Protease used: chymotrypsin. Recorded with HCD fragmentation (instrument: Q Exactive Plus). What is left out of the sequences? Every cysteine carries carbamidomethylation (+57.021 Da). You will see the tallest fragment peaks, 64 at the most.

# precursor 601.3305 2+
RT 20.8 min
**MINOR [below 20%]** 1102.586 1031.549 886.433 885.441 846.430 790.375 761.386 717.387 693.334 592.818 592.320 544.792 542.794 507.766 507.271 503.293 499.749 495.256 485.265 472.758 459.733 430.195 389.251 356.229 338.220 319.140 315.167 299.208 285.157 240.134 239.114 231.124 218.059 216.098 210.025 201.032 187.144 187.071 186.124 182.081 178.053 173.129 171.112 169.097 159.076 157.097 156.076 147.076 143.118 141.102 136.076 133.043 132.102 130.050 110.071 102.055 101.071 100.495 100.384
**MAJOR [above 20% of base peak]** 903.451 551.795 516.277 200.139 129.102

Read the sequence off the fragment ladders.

Precursor neutral mass is 1200.646 Da (m/z 601.3305, charge state 2+).

y ladder, read from the C-terminal end, beginning with water plus a proton (19.018):
y1 132.102: +113.084 = L/I
y3 389.251: +257.149 = a gap that fits E + K, or R + T (order open)
y4 503.293: +114.042 = N
y6 717.387: +214.094 = a gap that fits D + V (order open)
y7 846.430: +129.043 = E
y8 903.451: +57.021 = G
y9 1031.549: +128.098 = K
y10 1102.586: +71.037 = A
The last y ion falls 99.07 short of MH+, which corresponds to V

b series read N-terminus first; origin at a proton (1.007):
b2 171.112: +170.105 = a gap that fits A + V, or G + L/I (order open)
b3 299.208: +128.096 = K
b4 356.229: +57.021 = G

The steps fix VAKGE[214.094 Da]N[257.149 Da]L, where a mass stands for residues that they leave open. Any L could be I.

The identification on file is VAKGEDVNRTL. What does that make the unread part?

214.094 Da is DV, whose residues add up to 214.095.
257.149 Da is RT, whose residues add up to 257.149.
Calculated mass 1200.646 Da; observed 1200.646 Da.

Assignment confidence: 99%
Fragment ions: 132.102 [y1], 389.251 [y3], 503.293 [y4], 717.387 [y6], 846.430 [y7], 903.451 [y8], 1031.549 [y9], 516.277 [y9++], 1102.586 [y10], 551.795 [y10++], 171.112 [b2], 299.208 [b3], 356.229 [b4], 885.441 [y8-H2O], 886.433 [y8-NH3], 507.271 [y9-H2O++], 507.766 [y9-NH3++], 542.794 [y10-H2O++], 338.220 [b4-H2O], 143.118 [a2], 592.320 [parent-H2O++], 592.818 [parent-NH3++], 159.076 [int. GE-CO], 186.124 [int. KG], 187.071 [int. GE], 200.139 [int. AK], 315.167 [int. KGE], 430.195 [int. KGED], 102.055 [imm. E]